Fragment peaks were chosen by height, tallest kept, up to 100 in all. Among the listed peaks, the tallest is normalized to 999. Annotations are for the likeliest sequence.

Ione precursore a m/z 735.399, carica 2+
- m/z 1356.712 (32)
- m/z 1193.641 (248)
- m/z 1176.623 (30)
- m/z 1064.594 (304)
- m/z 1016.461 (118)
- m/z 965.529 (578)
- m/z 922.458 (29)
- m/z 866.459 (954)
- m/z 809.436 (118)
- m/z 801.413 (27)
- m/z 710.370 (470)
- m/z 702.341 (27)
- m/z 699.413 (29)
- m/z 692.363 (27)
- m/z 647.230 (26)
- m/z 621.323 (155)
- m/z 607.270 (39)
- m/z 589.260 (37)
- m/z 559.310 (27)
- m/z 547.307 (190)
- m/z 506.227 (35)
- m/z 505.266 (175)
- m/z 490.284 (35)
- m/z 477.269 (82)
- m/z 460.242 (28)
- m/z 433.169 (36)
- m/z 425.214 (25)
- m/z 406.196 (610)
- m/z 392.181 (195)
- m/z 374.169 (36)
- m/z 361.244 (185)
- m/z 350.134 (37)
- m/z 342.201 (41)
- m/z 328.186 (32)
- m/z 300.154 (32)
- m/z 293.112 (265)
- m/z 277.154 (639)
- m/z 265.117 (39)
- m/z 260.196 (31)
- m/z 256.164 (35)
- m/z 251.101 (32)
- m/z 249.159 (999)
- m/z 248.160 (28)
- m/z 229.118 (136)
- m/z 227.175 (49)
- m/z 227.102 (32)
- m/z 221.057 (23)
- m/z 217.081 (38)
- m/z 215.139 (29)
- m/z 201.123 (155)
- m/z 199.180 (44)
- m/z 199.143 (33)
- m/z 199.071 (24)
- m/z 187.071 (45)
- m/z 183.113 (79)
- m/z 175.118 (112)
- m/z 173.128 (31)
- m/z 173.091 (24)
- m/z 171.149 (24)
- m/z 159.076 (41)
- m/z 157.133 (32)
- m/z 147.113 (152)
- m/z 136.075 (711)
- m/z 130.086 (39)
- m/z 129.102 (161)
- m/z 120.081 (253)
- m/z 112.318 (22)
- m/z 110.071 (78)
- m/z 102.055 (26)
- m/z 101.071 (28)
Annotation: {"E immonium": 102.055, "y1-H2O": 129.102, "y1-NH3": 130.086, "Y immonium": 136.075, "y1": 147.113, "int GE-CO": 159.076, "int VV-CO": 171.149, "int GE": 187.071, "int VV": 199.143, "int EV-CO": 201.123, "int TI": 215.139, "int EV": 229.118, "a2": 249.159, "int VVG": 256.164, "y2": 260.196, "int YE-CO": 265.117, "b2": 277.154, "int YE": 293.112, "int EVV": 328.186, "int YGE": 350.134, "y3": 361.244, "int YEV-H2O": 374.169, "int YEV": 392.181, "b3": 406.196, "a4": 477.269, "y4": 490.284, "b4": 505.266, "y5": 547.307, "y6-H2O": 692.363, "y6": 710.370, "y7": 809.436, "y8": 866.459, "y9": 965.529, "y10": 1064.594, "y11": 1193.641, "y12": 1356.712}
Best hit: LYEVVGVYGETIK, probability 99%
Formula: C69H108N14O21 | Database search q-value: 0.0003

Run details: Conditions of this sample: organism: microbial mat metagenome (Epsilon- and Gammaproteobacteria); material: filamentous microbial biofilm; setting: shallow-water marine gas vent, about 3 m depth; extract: total protein, Laemmli buffer and urea, in-gel trypsin digest; method: label-free nanoLC-MS/MS, C18, Q Exactive HF, data-dependent acquisition. Proteins were subjected to digestion with trypsin.